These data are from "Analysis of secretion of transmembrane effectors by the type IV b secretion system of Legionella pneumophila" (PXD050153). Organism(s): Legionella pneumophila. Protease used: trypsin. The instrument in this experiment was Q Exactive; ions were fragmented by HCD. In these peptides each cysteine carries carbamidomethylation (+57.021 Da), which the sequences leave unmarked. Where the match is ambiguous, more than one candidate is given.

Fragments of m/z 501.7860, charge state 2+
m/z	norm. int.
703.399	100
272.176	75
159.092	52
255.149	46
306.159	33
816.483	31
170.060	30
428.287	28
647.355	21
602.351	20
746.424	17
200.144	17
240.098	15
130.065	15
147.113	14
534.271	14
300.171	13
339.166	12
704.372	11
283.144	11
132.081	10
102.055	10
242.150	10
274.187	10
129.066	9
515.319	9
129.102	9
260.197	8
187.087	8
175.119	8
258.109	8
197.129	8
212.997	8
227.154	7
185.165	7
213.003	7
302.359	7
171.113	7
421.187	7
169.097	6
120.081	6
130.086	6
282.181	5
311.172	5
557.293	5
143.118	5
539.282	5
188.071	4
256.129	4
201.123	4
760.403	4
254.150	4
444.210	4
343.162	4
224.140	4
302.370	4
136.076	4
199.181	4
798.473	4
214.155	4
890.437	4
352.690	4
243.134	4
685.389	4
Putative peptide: WLTSSPAIK
Probability: 99%
Next best: none found
PTMs: none | Elemental formula: C47H75N11O13 | Theoretical neutral mass: 1001.5546 Da | Mass error: +2.9 ppm | Intensity explained: 47% | Bonds covered: 7 of 8 | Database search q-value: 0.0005 | Observed mass: 1001.557 Da | Cleavage: one end was not made by the enzyme
Ions assigned:
y1-H2O	129.102
y1-NH3	130.086
y1	147.113
imm. W	159.092
int. PA	169.097
int. SPA	256.129
y2	260.197
a2	272.176
int. PAI	282.181
b2	300.171
int. SSPA	343.162
y4	428.287
y5	515.319
y6	602.351
y7-H2O	685.389
y7	703.399
y8-H2O	798.473
y8	816.483